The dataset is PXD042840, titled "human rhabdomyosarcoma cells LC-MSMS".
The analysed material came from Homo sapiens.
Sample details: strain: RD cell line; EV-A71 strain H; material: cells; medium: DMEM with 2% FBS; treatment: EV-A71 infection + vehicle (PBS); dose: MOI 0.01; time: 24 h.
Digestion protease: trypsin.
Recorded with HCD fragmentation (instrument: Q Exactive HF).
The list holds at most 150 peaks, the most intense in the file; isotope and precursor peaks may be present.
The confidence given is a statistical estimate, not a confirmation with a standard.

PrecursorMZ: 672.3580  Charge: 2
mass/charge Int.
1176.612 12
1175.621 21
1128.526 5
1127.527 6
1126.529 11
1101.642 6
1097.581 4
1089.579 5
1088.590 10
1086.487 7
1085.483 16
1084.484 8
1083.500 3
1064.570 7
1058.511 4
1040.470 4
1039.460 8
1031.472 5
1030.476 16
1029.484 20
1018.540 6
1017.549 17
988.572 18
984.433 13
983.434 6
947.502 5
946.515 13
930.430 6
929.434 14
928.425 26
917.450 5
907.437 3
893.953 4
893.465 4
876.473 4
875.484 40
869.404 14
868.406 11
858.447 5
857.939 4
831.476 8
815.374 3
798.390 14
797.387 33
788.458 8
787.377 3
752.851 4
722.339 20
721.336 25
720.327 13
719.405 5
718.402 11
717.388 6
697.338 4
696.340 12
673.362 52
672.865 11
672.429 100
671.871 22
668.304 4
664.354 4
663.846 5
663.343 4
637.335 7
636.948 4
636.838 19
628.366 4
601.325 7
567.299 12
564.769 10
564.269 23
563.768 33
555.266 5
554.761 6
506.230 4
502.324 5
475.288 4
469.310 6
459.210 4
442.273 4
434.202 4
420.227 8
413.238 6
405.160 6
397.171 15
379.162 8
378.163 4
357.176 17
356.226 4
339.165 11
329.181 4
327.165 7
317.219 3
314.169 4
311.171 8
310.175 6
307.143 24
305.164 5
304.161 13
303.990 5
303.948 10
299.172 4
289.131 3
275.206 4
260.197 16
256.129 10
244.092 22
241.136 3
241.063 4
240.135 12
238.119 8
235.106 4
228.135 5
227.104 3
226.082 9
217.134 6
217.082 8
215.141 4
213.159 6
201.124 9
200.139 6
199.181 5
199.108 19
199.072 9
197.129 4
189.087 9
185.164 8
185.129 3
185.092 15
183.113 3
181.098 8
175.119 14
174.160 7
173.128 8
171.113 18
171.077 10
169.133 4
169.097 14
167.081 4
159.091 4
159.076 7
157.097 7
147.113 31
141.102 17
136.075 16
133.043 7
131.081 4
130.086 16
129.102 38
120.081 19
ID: APSAADLSEIEIK
How sure: 99%
Next best: n/a
Theoretical neutral mass: 1342.6980 Da | Mass error: +2.6 ppm | Share of listed intensity explained: 19% | Bonds covered: 10 of 12 | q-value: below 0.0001 | Protein match: Isoform 2 of SH3 domain-containing kinase-binding protein 1 (SH3KBP1, Q96B97-2) | Organism: Homo sapiens | Observed mass: 1342.701 Da | Order not fixed by the main ion series: S8-E9, I10-E11
Annotated peaks:
mz,ion
129.10,y(1)-H2O
130.09,y(1)-NH3
141.10,a(2)
147.11,y(1)
169.10,b(2)
228.14,a(3)
238.12,b(3)-H2O
256.13,b(3)
260.20,y(2)
299.17,a(4)
327.17,b(4)
459.21,int. SEIE
502.32,y(4)
636.84,y(12)++
637.34,y(12)++ M+1
663.34,precursor-H2O++
663.85,precursor-NH3++
664.35,precursor-NH3++ M+1
718.40,y(6)
719.41,y(6) M+1
831.48,y(7)
946.52,y(8)
1017.55,y(9)
1088.59,y(10)
1175.62,y(11)